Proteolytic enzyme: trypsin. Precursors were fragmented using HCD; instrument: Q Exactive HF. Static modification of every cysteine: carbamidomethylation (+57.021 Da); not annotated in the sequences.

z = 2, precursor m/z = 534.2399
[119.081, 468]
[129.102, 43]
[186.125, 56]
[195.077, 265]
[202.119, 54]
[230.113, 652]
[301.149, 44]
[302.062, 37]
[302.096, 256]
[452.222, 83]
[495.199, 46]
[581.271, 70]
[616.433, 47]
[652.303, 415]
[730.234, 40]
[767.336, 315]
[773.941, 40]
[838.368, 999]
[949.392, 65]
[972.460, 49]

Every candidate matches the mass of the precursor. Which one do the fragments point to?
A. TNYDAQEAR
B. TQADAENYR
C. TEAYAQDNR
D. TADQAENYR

Answer: B (TQADAENYR). Totals of matched b and y ions: 0 for A, 7 for B, 0 for C and 3 for D.

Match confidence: 99%
Peak identities: a2+ 202.119, b2+ 230.113, b3+ 301.149, y3+ 452.222, y4+ 581.271, y5+ 652.303, y6+ 767.336, y7+ 838.368, y8-NH3+ 949.392